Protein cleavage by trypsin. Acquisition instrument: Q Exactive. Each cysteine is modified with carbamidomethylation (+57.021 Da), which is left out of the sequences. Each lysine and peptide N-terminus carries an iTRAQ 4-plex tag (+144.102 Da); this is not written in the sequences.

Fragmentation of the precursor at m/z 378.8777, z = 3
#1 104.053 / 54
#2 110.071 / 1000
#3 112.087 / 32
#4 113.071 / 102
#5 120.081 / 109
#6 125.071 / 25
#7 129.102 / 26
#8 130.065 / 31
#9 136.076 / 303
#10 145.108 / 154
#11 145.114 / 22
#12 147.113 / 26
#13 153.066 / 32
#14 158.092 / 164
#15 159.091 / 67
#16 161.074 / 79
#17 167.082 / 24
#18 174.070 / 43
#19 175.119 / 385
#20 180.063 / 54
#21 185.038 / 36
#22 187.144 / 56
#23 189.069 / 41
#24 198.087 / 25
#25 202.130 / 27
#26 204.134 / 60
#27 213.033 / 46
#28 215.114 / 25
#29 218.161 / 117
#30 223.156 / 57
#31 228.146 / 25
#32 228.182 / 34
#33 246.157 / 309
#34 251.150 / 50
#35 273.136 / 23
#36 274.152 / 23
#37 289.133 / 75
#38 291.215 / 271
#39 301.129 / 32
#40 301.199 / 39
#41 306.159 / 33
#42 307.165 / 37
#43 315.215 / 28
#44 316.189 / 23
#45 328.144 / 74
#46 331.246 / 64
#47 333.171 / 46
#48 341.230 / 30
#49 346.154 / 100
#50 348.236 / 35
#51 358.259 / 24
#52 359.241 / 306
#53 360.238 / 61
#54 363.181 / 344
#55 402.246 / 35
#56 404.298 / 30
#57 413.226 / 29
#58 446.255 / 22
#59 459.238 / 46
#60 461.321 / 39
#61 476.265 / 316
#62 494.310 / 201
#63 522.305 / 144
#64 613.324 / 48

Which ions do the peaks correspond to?
mz,ion
175.119,y1 +R
306.159,y2 +M
363.181,y3 +G
476.265,y4 +L
613.324,y5 +H
307.165,y5^2
246.157,b1 +T
359.241,b2 +L
522.305,b3 +Y
158.092,y1-NH3
289.133,y2-NH3
346.154,y3-NH3
459.238,y4-NH3
341.230,b2-H2O
218.161,a1
331.246,a2
494.310,a3
161.074,int(GM-CO)
189.069,int(GM)
223.156,int(HL-CO)
251.150,int(HL)
273.136,int(YH-CO)
301.129,int(YH)
104.053,M immonium
110.071,H immonium
112.087,R-NH3 immonium
136.076,Y immonium
145.108,whole tag

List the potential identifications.
TLYHLGMR, 99%

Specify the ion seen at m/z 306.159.
The ion y2 gives the peak at m/z 306.159; it corresponds to the last 2 residues (MR), charge 1+.

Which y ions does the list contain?
y1, y2, y3, y4 and y5.

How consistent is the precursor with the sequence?
Referenced to the computed m/z of 378.8785, the error is -2.2 ppm.